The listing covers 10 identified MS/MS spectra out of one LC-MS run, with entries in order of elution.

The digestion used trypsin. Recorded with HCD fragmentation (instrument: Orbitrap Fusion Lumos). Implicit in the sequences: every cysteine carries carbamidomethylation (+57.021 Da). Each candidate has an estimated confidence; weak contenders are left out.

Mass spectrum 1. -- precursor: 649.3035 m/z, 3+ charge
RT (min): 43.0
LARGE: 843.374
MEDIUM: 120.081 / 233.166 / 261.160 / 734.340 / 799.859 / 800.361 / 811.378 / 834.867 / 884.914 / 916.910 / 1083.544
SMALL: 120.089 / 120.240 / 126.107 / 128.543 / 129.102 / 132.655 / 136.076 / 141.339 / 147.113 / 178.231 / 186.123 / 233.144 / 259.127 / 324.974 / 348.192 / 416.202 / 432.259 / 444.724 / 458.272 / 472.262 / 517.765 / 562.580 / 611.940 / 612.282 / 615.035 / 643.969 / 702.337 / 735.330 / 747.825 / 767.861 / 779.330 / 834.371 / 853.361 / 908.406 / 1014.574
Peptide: IFSMGYRGPM(ox)NEDREK (confidence 0.90)
Matched peaks: imm. F 120.081, y(1)-H2O 129.102, imm. Y 136.076, y(1) 147.113, a(2) 233.166, y(2)-NH3 259.127, b(2) 261.160, b(3) 348.192, y(3) 432.259, y(12)-CH4SO++ 702.337, y(12)++ 734.340, y(13)-CH4SO++ 767.861, y(13)++ 799.859, y(13)++ isotope 800.361, y(14)-CH4SO++ 811.378, y(14)-H2O++ 834.371, y(14)-NH3++ 834.867, y(14)++ 843.374, y(15)-CH4SO++ 884.914, y(15)++ 916.910

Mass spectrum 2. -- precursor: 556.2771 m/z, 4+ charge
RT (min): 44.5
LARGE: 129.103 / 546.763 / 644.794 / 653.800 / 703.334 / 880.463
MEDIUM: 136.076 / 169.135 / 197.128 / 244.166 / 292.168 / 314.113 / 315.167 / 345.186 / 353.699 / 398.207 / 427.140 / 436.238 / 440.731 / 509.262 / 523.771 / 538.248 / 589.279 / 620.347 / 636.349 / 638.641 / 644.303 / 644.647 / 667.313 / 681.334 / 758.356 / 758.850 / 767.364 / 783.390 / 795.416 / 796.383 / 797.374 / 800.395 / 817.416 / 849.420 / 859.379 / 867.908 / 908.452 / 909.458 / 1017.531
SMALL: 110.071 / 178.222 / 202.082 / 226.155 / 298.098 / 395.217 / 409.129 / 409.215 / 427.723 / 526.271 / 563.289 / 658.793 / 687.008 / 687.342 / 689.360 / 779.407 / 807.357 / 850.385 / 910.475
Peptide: YKPVSNQVECHPYFTQPK (confidence 0.99)
Matched peaks: imm. H 110.071, y(1)-H2O 129.103, imm. Y 136.076, internal PV-CO 169.135, internal PV 197.128, internal SN 202.082, y(2)-H2O 226.155, y(2) 244.166, b(2) 292.168, internal CH 298.098, b(6)++ 345.186, internal PVSN 398.207, internal ECH-H2O 409.129, b(7)++ 409.215, internal ECH 427.140, y(7)++ 440.731, y(8)++ 509.262, y(9)++ 589.279, y(5) 620.347, y(16)+++ 644.303, y(10)-H2O++ 644.794, y(10)++ 653.800, y(17)+++ 687.008, y(17)+++ isotope 687.342, b(6) 689.360, y(11)++ 703.334, y(12)-H2O++ 758.356, y(12)-NH3++ 758.850, y(12)++ 767.364, y(6) 783.390, b(7)-NH3 800.395, b(7) 817.416, y(14)-NH3++ 859.379, y(14)++ 867.908, y(7) 880.463, y(8) 1017.531

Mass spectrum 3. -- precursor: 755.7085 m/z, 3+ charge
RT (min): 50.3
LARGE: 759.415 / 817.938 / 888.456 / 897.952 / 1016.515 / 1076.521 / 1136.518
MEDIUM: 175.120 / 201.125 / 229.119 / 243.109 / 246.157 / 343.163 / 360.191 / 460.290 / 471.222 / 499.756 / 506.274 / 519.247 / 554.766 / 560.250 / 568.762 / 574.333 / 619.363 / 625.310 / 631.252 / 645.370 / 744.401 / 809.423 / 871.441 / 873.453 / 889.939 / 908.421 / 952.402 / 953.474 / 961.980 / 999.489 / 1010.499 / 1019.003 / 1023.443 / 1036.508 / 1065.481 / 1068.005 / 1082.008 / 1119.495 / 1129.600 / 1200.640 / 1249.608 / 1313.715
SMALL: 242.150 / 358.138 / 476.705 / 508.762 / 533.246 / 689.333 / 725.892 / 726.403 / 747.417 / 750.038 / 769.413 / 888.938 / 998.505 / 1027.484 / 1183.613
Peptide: IDNQCPSHLAIQENANTLAR (confidence 0.99)
Matched peaks: y(1) 175.120, a(2) 201.125, b(2) 229.119, internal IQ 242.150, internal NQ 243.109, y(2) 246.157, b(3) 343.163, internal DNQ 358.138, y(4) 460.290, b(4) 471.222, b(8)++ 476.705, y(9)-H2O++ 499.756, internal PSHLA 506.274, y(9)++ 508.762, b(9)++ 533.246, b(10)-NH3++ 560.250, b(10)++ 568.762, y(5) 574.333, internal PSHLAI 619.363, b(11)++ 625.310, b(5) 631.252, y(6) 645.370, b(12)++ 689.333, y(13)++ 725.892, prec-NH3+++ 750.038, y(7) 759.415, y(14)++ 769.413, y(15)-NH3++ 809.423, y(15)++ 817.938, y(8)-NH3 871.441, y(8) 888.456, y(16)-H2O++ 888.938, y(16)++ 897.952, b(8) 952.402, y(17)-NH3++ 953.474, y(17)++ 961.980, y(9)-H2O 998.505, y(9)-NH3 999.489, y(9) 1016.515, y(18)++ 1019.003, b(9) 1065.481, y(19)-NH3++ 1068.005, y(19)++ 1076.521, b(10)-NH3 1119.495, y(10) 1129.600, b(10) 1136.518, y(11)-NH3 1183.613, y(11) 1200.640, b(11) 1249.608, y(12) 1313.715

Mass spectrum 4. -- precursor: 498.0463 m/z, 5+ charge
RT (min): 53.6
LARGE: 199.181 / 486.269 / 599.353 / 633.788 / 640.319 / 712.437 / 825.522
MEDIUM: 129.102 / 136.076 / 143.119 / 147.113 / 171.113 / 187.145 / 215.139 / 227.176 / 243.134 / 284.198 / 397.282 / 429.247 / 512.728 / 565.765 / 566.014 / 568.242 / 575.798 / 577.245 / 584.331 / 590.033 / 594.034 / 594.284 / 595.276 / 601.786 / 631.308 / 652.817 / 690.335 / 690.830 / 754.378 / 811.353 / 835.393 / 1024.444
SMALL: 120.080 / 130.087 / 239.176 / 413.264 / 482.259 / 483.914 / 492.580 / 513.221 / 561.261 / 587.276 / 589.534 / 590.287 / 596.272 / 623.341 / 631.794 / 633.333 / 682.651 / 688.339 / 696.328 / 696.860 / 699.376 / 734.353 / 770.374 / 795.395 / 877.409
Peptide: LLDRTEGREAFEAYTDHATYK (confidence 0.90)
Matched peaks: imm. F 120.080, y(1)-H2O 129.102, y(1)-NH3 130.087, imm. Y 136.076, y(1) 147.113, a(2) 199.181, b(2) 227.176, y(4) 482.259, b(5) 599.353, y(6) 734.353, y(7) 835.393
Apparently also in the isolation window: AVILIGGPQK, charge 2, m/z 498.32; its peaks: b(2) 171.113, b(3) 284.198, b(4) 397.282, y(4) 429.247, y(5) 486.269, y(7) 712.437, y(8) 825.522

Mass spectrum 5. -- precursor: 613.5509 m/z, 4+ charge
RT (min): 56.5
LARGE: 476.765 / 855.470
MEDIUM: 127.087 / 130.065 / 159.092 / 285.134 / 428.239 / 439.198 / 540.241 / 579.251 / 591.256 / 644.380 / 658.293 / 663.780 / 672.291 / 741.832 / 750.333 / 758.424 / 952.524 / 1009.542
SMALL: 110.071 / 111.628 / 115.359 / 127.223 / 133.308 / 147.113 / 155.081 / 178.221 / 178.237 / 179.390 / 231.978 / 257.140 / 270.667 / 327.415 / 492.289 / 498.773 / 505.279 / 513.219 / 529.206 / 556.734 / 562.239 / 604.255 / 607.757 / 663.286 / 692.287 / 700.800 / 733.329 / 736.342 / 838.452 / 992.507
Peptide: HFEDGKDVNDWVGPPNNNGVIK (confidence 0.90)
Matched peaks: imm. H 110.071, internal GP-CO 127.087, y(1) 147.113, internal GP 155.081, imm. W 159.092, a(2) 257.140, b(2) 285.134, y(8)++ 428.239, y(9)++ 476.765, y(10)++ 505.279, b(9)-NH3++ 513.219, b(4) 529.206, b(10)++ 579.251, y(6) 644.380, b(11)-H2O++ 663.286, b(11)-NH3++ 663.780, b(11)++ 672.291, b(13)-NH3++ 741.832, b(13)++ 750.333, y(7) 758.424, y(8)-NH3 838.452, y(8) 855.470, y(9) 952.524, y(10)-NH3 992.507, y(10) 1009.542

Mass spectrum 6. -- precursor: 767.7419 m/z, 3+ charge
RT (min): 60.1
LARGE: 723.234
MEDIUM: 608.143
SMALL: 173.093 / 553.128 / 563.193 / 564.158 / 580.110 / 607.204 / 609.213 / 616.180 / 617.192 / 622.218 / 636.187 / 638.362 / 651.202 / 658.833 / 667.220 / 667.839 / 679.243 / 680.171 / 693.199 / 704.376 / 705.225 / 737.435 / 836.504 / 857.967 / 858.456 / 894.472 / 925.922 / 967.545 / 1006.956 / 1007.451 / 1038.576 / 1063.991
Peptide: AEATTLHVAPQGSAMVVSTFRK (confidence 0.90)
Matched peaks: a(2) 173.093, y(5) 638.362, b(14)-H2O++ 658.833, b(14)++ 667.839, y(13)++ 704.376, y(6) 737.435, y(7) 836.504, y(16)++ 857.967, b(9) 894.472, y(8) 967.545, y(9) 1038.576

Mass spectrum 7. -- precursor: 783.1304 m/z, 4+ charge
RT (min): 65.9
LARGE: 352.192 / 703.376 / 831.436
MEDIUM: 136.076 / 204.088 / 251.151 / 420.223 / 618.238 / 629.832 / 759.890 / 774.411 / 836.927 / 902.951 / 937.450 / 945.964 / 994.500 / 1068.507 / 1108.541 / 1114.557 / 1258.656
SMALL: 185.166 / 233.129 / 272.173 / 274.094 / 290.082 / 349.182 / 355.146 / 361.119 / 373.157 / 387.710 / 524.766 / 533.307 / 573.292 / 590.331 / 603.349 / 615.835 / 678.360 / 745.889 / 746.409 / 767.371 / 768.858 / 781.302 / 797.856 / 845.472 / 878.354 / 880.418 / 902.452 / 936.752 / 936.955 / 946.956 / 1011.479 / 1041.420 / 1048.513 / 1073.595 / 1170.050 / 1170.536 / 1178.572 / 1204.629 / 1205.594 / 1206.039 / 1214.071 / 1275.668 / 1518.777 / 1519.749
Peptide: IHKPHFCQPLPYPGMSMNYGAP(ox)GLASSR (confidence 0.99)
Matched peaks: imm. Y 136.076, b(2) 251.151, y(3) 349.182, y(7)++ 352.192, internal PGMS 373.157, y(8)++ 387.710, y(4) 420.223, b(8)++ 524.766, y(5) 533.307, b(9)++ 573.292, y(6) 590.331, internal PGMSMN 618.238, b(10)++ 629.832, b(11)++ 678.360, y(7) 703.376, b(12)++ 759.890, y(8) 774.411, y(16)-NH3++ 797.856, y(9) 831.436, b(14)++ 836.927, b(15)++ 902.452, b(15)++ isotope 902.951, b(16)-H2O++ 936.955, b(16)-NH3++ 937.450, b(16)++ 945.964, y(10) 994.500, b(17)++ 1011.479, b(8) 1048.513, b(18)++ 1068.507, y(11) 1108.541, b(21)++ 1214.071, b(10) 1258.656, b(12) 1518.777

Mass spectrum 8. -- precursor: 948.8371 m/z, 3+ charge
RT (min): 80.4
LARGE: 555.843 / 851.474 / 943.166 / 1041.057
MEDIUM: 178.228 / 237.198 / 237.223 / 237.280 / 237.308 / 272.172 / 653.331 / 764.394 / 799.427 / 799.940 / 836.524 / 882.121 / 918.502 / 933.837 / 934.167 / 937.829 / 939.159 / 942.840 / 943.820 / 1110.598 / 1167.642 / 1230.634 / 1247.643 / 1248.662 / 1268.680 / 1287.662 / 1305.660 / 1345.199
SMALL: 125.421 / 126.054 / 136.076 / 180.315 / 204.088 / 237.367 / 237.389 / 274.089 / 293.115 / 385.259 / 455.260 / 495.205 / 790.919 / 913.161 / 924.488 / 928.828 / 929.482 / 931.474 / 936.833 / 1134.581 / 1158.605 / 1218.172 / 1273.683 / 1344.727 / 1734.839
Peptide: YETTIRPICLPCTEGSIQALRLPR (confidence 0.90)
Matched peaks: imm. Y 136.076, y(2) 272.172, b(2) 293.115, y(3) 385.259, b(4) 495.205, y(10)++ 555.843, b(6) 764.394, y(14)-NH3++ 790.919, y(14)++ 799.427, y(7)-NH3 836.524, y(22)+++ 851.474, prec-H2O+++ 942.840, prec-NH3+++ 943.166, y(18)++ 1041.057, y(19)-NH3++ 1110.598, b(9) 1134.581, b(21)++ 1230.634, b(10) 1247.643, b(14) 1734.839

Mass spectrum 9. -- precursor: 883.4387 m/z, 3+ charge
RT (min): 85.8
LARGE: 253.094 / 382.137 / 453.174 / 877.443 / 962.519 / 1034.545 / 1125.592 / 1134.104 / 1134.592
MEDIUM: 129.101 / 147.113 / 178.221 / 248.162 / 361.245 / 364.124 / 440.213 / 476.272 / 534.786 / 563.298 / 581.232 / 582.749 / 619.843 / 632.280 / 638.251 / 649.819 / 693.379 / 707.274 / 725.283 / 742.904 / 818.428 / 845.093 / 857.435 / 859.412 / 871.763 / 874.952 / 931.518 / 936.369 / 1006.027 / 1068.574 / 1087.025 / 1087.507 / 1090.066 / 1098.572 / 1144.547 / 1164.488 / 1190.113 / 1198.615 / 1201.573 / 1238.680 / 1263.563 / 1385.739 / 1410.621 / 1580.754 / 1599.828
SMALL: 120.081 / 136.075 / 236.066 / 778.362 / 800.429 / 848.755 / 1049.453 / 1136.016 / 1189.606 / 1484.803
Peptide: DHEAQGSPNIDVFLGHINVEDITK (confidence 0.99)
Matched peaks: imm. F 120.081, y(1)-H2O 129.101, y(1) 147.113, y(2) 248.162, b(2) 253.094, y(3) 361.245, b(3)-H2O 364.124, b(3) 382.137, internal PNID 440.213, b(4) 453.174, y(4) 476.272, y(9)++ 534.786, y(10)++ 563.298, b(5) 581.232, b(11)++ 582.749, y(11)++ 619.843, b(12)++ 632.280, b(6) 638.251, y(12)++ 693.379, b(7)-H2O 707.274, b(7) 725.283, y(13)++ 742.904, y(14)++ 800.429, y(7) 818.428, y(23)+++ 845.093, b(16)++ 859.412, prec-H2O+++ 877.443, y(8) 931.518, b(9) 936.369, y(17)++ 962.519, y(18)++ 1006.027, y(19)++ 1034.545, b(10) 1049.453, y(9) 1068.574, b(20)++ 1087.025, y(20)-NH3++ 1090.066, y(20)++ 1098.572, y(10) 1125.592, y(21)++ 1134.104, b(21)-NH3++ 1136.016, b(21)++ 1144.547, b(11) 1164.488, y(22)-H2O++ 1189.606, y(22)-NH3++ 1190.113, y(22)++ 1198.615, y(11) 1238.680, b(12) 1263.563, y(12) 1385.739, b(13) 1410.621, y(13) 1484.803, b(15) 1580.754, y(14) 1599.828

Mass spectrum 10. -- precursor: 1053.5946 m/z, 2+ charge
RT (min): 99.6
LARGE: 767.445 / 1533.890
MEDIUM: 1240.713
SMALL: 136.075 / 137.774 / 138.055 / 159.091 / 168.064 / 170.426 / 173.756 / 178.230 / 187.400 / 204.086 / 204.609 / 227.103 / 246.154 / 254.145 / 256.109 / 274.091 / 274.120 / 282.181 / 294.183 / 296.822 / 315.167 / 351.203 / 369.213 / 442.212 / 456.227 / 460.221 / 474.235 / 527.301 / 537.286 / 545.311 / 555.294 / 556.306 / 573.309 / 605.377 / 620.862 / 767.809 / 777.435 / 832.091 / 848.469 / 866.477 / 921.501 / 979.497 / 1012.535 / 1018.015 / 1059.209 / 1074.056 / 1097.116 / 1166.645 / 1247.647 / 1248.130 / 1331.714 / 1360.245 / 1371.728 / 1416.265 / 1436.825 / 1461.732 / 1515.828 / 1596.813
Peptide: VSWSLPPVPGPLVGDGFLLR (confidence 0.90)
Matched peaks: imm. W 159.091, internal SW-H2O 256.109, internal SW 274.120, internal PPV 294.183, internal PVPG 351.203, b(4)-H2O 442.212, b(4) 460.221, internal SWSL 474.235, a(5) 545.311, b(5)-H2O 555.294, b(5) 573.309, y(5) 605.377, y(12)++ 620.862, y(15)++ 767.445, y(7) 777.435, b(8)-H2O 848.469, b(8) 866.477, y(12) 1240.713, y(14) 1436.825, y(15) 1533.890